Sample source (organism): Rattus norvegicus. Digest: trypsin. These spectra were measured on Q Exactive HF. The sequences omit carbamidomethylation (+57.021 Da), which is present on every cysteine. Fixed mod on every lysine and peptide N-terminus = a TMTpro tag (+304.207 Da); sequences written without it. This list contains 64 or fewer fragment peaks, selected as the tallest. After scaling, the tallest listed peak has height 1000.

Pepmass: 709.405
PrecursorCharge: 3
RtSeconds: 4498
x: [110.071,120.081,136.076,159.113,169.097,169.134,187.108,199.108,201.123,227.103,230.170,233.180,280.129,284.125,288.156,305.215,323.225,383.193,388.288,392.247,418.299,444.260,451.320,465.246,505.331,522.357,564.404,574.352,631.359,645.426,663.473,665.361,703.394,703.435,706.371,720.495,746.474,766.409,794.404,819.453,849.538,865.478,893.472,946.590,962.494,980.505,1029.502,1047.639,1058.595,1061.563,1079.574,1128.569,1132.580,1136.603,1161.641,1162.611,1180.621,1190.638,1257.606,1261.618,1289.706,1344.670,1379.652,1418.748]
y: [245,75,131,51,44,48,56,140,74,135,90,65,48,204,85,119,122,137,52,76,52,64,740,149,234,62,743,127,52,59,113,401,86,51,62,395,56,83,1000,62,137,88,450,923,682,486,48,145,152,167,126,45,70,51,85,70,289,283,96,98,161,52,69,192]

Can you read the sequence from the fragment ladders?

The precursor ion at m/z 709.405 carries charge 3+, so its neutral mass is 2125.193 Da.

Reading the y ions from the C-terminus, with water plus a proton (19.018) as the start:
y1 451.320: +432.302 = K(+304.21)
y2 564.404: +113.084 = L/I
y3 663.473: +99.069 = V
y4 720.495: +57.022 = G
y5 849.538: +129.043 = E
y6 946.590: +97.052 = P
y7 1047.639: +101.049 = T
From the end of the y ladder to the whole peptide (MH+): 1078.56 = a gap, left open

b ladder (N-terminus first), start = proton (1.007):
b1 392.247: +391.240 = S with the terminal +304.21
b2 505.331: +113.084 = L/I
b3 665.361: +160.030 = C(+57.02)
b4 794.404: +129.043 = E
b5 893.472: +99.068 = V
b6 980.505: +87.033 = S
b7 1079.574: +99.069 = V
b8 1180.621: +101.047 = T

The assignment is SLCEVSVTPEGVIK, and calculation gives its mass as 2125.195 Da. Note that the steps do not separate L from I.

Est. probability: 99%
Labelled peaks: VS-CO internal = 159.113; VS-H2O internal = 169.097; VS internal = 187.108; TP internal = 199.108; VT internal = 201.123; PE internal = 227.103; PEG internal = 284.125; SVT internal = 288.156; cleaved tag = 305.215; PEGV internal = 383.193; b1 = 392.247; y1 = 451.320; b2 = 505.331; y2 = 564.404; y3 = 663.473; b3 = 665.361; y4 = 720.495; a4 = 766.409; b4 = 794.404; y5 = 849.538; a5 = 865.478; b5 = 893.472; y6 = 946.590; b6-H2O = 962.494; b6 = 980.505; y7 = 1047.639; b7-H2O = 1061.563; b7 = 1079.574; b8-H2O = 1162.611; b8 = 1180.621